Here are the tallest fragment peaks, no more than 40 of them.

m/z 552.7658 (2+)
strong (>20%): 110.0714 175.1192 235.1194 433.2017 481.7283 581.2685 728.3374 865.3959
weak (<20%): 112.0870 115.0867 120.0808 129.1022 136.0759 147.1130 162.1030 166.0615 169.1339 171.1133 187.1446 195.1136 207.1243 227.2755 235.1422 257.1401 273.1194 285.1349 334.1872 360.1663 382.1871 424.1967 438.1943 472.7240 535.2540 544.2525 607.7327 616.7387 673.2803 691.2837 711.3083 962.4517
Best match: [+43.0058]-VPHFGYADR (85%)
Elemental formula: C50H69N15O14; Calculated mass: 1103.5148 Da; Error: +2.0 ppm; Share of listed intensity explained: 82%; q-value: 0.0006; Stretches of unproven order: G5-D8
Fragment ions: 110.0714 H immonium, 112.0870 R-NH3 immonium, 115.0867 a1, 120.0808 F immonium, 136.0759 Y immonium, 175.1192 y1, 207.1243 int PH-CO, 235.1194 int PH, 257.1401 int HF-CO, 273.1194 y2-NH3, 285.1349 int HF, 382.1871 int PHF, 424.1967 y7-H2O++, 433.2017 y7++, 472.7240 y8-H2O++, 481.7283 y8++, 544.2525 precursor-NH3++, 581.2685 y5, 711.3083 y6-NH3, 728.3374 y6, 865.3959 y7, 962.4517 y8

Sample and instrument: The protease used was trypsin. Fragmentation | HCD.